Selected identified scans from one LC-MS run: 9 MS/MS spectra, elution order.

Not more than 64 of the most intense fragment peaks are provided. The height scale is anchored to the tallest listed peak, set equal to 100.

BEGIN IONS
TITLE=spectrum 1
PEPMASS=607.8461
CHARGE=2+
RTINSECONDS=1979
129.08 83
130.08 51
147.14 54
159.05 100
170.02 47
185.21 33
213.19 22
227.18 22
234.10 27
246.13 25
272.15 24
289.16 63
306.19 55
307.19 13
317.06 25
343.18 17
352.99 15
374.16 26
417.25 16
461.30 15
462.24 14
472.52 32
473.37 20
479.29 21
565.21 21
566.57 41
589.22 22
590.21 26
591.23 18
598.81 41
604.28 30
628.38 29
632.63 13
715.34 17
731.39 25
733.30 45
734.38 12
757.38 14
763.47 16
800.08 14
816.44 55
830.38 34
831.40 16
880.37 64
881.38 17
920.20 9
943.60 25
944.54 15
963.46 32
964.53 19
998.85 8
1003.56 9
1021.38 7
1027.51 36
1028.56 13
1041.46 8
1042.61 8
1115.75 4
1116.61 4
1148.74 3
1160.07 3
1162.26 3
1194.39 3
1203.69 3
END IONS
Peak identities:
y2 +NR 289.16
y4 +GA 417.25
y7 +NSL 731.39
y8 +V 830.38
y9 +I 943.60
y9++ 472.52
b3 +TAV 272.15
y3-NH3 343.18
precursor-H2O++ 598.81
y8 isotope 831.40
y9 isotope 944.54
Interpretation: TAVIVNSLGANR
Match probability: 90%
Modified residues: none; Precursor mass error: -0.2 ppm; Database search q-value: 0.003; Source protein: Poly(ADP-ribose) polymerase family member 9 L homeolog isoform X1 (parp9.L, A0A1L8EV64); Taxon: Xenopus laevis; Neutral mass: 1213.678 Da; Residues the ladder does not order: T1-V3, N6-L8, G9-A10, N11-R12

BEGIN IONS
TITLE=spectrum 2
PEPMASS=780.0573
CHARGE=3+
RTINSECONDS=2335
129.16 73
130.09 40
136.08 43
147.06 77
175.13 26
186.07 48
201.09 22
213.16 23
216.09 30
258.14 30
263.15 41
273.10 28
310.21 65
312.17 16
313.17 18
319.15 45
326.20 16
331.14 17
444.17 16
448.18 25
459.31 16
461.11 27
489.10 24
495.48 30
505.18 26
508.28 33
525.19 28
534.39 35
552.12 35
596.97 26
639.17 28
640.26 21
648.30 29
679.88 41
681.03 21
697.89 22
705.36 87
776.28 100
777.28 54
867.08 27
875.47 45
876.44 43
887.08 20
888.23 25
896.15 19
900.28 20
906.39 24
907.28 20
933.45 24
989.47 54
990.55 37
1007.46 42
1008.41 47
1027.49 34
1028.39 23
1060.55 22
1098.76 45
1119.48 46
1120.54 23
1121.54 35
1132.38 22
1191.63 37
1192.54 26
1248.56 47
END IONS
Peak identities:
y1 +K 147.06
y3 +DG 319.15
y5 +SQ 534.39
y6 +N 648.30
y7 +G 705.36
y8 +A 776.28
y9 +V 875.47
y11 +GQ 1060.55
b2 +SL 201.09
b5 +AVH 508.28
b9 906.39
b10 +T 1007.46
b12 +IA 1191.63
y1-H2O 129.16
y2-H2O 186.07
b10-H2O 989.47
y8 isotope 777.28
b10-H2O isotope 990.55
b12 isotope 1192.54
Interpretation: SLAVHPDSVTIASGQVAGNSQDGK
Match probability: 99%
Modified residues: none; Precursor mass error: -2.6 ppm; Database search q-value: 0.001; Neutral mass: 2337.150 Da; Residues the ladder does not order: S1-L2, A3-H5, P6-V9, I11-A12, G14-Q15, S20-Q21, D22-G23

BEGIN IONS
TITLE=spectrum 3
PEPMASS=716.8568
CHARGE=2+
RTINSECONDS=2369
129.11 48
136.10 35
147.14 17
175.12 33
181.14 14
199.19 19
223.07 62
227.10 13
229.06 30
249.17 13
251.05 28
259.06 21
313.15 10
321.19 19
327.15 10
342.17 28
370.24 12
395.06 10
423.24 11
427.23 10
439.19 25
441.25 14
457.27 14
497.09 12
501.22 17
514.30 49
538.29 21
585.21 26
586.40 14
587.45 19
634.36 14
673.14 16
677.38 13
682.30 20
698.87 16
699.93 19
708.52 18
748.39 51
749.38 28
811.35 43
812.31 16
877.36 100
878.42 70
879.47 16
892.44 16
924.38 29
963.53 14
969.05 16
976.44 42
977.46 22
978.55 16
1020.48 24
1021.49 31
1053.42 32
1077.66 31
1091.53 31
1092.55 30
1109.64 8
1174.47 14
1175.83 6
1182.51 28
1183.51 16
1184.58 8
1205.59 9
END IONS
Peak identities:
y1 +R 175.12
y4 +PLE 514.30
y5 +A 585.21
y6 +Y 748.39
y7 +E 877.36
y8 +V 976.44
y9 +T 1077.66
y10 +P 1174.47
b4 259.06
b6 +PT 457.27
b7-H2O 538.29
b6-H2O or y7++ 439.19
imm. Y 136.10
y6 isotope 749.38
y7 isotope 878.42
y8 isotope 977.46
Interpretation: SGGGPTVEYAPLER
Match probability: 99%
Modified residues: none; Precursor mass error: -0.3 ppm; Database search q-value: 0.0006; Source protein: Membrane-bound acylglycerophosphatidylinositol O-acyltransferase mboat7 (mboat7, Q5U4T9); Taxon: Xenopus laevis; Neutral mass: 1431.699 Da; Residues the ladder does not order: S1-G4, P11-E13

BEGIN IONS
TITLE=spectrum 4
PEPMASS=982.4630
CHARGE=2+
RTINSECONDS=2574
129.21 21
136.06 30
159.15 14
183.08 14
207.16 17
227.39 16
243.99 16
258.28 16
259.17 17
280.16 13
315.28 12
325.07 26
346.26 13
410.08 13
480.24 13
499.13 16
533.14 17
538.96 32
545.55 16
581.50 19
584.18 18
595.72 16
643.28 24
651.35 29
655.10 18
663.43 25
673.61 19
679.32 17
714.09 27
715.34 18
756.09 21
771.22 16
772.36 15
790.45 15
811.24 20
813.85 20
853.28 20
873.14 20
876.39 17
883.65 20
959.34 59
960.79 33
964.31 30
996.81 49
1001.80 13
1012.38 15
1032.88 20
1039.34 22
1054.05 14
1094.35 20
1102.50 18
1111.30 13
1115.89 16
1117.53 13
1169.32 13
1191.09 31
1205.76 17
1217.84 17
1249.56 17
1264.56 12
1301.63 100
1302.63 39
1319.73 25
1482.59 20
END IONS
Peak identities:
y2 +PK 243.99
y9 959.34
y9++ 480.24
y11 +SA 1117.53
y13 +PS 1301.63
y13++ 651.35
b2 +EE 259.17
b6 663.43
b11 1102.50
y1-H2O 129.21
y13 isotope 1302.63
Interpretation: EEGISFPSSAPQSTSNTPK
Match probability: 85%
Modified residues: none; Precursor mass error: -2.9 ppm; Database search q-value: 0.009; Source protein: Signal transducing adapter molecule 2 (XELAEV_18047095mg, A0A974H1J4); Taxon: Xenopus laevis; Neutral mass: 1962.911 Da; Residues the ladder does not order: G3-F6, P7-S8, S9-A10, Q12-T17, P18-K19

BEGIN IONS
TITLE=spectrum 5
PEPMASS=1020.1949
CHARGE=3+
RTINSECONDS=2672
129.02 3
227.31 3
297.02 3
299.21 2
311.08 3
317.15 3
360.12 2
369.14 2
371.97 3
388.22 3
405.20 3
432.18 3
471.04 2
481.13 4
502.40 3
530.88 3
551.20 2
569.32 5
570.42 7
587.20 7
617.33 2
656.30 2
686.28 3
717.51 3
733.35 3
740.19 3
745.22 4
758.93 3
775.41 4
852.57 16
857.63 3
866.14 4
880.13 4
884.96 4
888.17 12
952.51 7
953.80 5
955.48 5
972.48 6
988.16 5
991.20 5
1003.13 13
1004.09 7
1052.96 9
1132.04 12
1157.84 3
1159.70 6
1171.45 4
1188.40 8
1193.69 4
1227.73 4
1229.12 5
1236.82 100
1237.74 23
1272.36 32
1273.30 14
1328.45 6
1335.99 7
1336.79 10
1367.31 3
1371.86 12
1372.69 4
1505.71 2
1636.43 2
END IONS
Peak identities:
y16++ 852.57
y17++ +A 888.17
y18++ +E 952.51
y19++ +T 1003.13
y20++ +V 1052.96
y22++ +SA 1132.04
y23++ +I 1188.40
y24++ +P 1236.82
y25++ +A 1272.36
b4 388.22
b6 +QA 587.20
b10 955.48
b6-H2O 569.32
b27++ or y27++ 1371.86
Interpretation: TSQAQAPISAVTEAPEPVHTGGVYRPPAAR
Match probability: 90%
Modified residues: none; Precursor mass error: -0.1 ppm; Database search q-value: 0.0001; Neutral mass: 3057.563 Da; Residues the ladder does not order: T1-A4, S9-A10, P15-R30

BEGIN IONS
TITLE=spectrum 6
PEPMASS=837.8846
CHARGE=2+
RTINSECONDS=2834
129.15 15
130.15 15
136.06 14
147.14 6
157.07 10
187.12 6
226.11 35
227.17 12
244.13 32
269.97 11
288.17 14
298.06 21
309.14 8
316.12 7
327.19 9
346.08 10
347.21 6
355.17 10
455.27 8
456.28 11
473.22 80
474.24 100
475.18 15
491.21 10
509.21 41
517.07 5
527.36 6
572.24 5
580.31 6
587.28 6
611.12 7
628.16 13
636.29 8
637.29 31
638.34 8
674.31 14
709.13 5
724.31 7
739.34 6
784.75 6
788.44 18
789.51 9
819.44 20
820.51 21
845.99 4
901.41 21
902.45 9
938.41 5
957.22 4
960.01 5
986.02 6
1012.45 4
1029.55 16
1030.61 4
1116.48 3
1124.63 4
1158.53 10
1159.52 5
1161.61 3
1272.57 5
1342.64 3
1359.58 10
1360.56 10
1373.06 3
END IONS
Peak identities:
y1 +K 147.14
y2 +P 244.13
y5 +DDL 587.28
y6 +S 674.31
y7 +N 788.44
y8 +L 901.41
y9 +Q 1029.55
y10 +E 1158.53
y11 +N 1272.57
y11++ 637.29
y12 +S 1359.58
b2 +EW 316.12
b4 +SN 517.07
y1-H2O 129.15
y2-H2O 226.11
y4-NH3 455.27
y9-NH3 1012.45
y12-NH3 1342.64
b2-H2O 298.06
b5-H2O 628.16
a2 288.17
y7 isotope 789.51
y8 isotope 902.45
y9 isotope 1030.61
y10 isotope 1159.52
y12 isotope 1360.56
Interpretation: EWSNEQLNSDDLPK
Match probability: 99%
Modified residues: none; Precursor mass error: +0.8 ppm; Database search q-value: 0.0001; Neutral mass: 1673.755 Da; Residues the ladder does not order: E1-W2, D10-L12

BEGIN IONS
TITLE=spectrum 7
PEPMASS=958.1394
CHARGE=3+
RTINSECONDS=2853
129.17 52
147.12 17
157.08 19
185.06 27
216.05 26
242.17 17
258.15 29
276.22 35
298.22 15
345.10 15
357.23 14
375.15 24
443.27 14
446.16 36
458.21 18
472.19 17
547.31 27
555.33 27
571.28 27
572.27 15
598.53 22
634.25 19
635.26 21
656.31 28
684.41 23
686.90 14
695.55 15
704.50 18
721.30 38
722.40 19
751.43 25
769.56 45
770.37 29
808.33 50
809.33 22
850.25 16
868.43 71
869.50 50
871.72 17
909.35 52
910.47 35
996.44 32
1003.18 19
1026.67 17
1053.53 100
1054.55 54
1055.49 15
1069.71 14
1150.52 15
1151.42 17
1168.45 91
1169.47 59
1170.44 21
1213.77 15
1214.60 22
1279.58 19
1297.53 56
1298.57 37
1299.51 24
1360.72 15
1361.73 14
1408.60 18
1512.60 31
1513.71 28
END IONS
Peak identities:
y1 +K 147.12
y2 +E 276.22
y5 +NEH 656.31
y6 +L 769.56
y7 +V 868.43
y10 +RGS 1168.45
b2 +AL 185.06
b3 +L 298.22
b6 +QDY 704.50
b19++ 1003.18
y1-H2O 129.17
y2-H2O 258.15
y6-H2O 751.43
y10-H2O 1150.52
a2 157.08
y6 isotope 770.37
y7 isotope 869.50
y10 isotope 1169.47
Interpretation: ALLQDYELGNRCSPGSRGSVLNEHEK
Match probability: 90%
Modified residues: none; Precursor mass error: +1.0 ppm; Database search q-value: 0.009; Neutral mass: 2871.396 Da; Residues the ladder does not order: A1-L2, Q4-Y6, E7-S16, R17-S19, N22-H24

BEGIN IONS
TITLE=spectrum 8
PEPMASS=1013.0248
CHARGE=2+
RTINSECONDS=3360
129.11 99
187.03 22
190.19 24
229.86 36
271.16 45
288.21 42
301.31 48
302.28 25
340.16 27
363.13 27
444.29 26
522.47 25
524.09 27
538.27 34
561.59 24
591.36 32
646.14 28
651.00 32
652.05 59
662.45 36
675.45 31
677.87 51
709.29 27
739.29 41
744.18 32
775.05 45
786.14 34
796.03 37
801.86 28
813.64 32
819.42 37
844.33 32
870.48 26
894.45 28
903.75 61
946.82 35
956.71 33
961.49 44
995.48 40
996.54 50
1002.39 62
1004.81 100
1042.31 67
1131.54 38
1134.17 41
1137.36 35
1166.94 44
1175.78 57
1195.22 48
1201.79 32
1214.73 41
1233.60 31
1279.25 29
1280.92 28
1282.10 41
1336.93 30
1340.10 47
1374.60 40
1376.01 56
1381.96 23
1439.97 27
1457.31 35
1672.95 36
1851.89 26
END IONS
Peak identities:
y2 +LR 288.21
y4 +YA 522.47
y7 +QDE 894.45
y17++ 956.71
b10 1002.39
b11 +E 1131.54
b13 +QD 1374.60
Interpretation: LAAAFSVSRVEQDEYALR
Match probability: 90%
Modified residues: none; Precursor mass error: +1.2 ppm; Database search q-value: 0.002; Neutral mass: 2024.035 Da; Residues the ladder does not order: A2-V10, Q12-D13, Y15-A16, L17-R18

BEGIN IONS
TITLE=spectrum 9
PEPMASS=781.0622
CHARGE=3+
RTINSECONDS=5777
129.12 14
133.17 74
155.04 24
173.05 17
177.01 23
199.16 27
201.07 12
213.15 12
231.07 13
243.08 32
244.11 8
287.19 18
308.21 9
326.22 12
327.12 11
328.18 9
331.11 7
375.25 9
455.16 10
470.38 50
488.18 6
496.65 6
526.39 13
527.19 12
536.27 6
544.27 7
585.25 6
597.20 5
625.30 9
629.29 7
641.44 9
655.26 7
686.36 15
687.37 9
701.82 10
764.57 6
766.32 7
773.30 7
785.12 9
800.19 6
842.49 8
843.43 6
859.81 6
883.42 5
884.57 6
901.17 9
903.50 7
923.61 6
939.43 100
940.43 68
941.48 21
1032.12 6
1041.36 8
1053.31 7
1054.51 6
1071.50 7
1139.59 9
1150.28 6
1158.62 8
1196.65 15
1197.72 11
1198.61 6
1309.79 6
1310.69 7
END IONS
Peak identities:
y5 585.25
y6 +T 686.36
y8 +GV 842.49
y9 +P 939.43
y9++ 470.38
y11 +SL 1139.59
y12 +G 1196.65
y13 +L 1309.79
y13++ 655.26
b2 +ET 231.07
b5 +IEA 544.27
b13++ 701.82
b2-H2O 213.15
b3-H2O 326.22
b4-H2O 455.16
b6-H2O 625.30
b8-H2O 883.42
y9 isotope 940.43
y12 isotope 1197.72
Interpretation: ETIEAVEEMLGSLPGVTSVHSR
Match probability: 99%
Modified residues: none; Precursor mass error: +0.7 ppm; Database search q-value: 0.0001; Neutral mass: 2340.165 Da; Residues the ladder does not order: E1-T2, I3-A5, V6-M9, S12-L13, G15-V16, S18-R22

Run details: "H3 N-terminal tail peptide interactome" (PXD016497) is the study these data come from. The biological material was derived from Xenopus laevis. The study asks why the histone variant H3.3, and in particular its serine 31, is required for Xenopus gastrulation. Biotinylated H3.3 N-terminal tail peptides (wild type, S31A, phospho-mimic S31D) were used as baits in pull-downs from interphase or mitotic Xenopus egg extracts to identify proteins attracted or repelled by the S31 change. Protease used: trypsin. Fragment spectra were generated by HCD and measured on Orbitrap Fusion. Low-resolution MS/MS; allow 0.5 m/z on fragment masses.